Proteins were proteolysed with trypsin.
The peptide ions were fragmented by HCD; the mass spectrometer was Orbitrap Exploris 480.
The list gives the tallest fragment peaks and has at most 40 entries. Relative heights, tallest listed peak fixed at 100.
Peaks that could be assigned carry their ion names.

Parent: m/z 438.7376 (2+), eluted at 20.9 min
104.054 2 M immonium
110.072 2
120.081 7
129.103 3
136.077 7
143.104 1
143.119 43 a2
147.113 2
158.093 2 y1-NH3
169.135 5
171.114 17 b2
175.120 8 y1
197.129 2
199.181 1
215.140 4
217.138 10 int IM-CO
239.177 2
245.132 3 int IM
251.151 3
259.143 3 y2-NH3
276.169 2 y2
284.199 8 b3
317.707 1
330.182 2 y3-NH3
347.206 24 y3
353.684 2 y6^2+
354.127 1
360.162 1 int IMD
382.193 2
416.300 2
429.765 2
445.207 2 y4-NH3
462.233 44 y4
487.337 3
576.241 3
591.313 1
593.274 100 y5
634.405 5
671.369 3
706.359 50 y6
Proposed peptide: GLIMDATR [0.99]
PTMs: none
Calculated mass: 875.4535 Da
Error: +8.2 ppm
Intensity explained: 84%
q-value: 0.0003
Observed mass: 875.461 Da
Residues the ladder does not order: G1-L2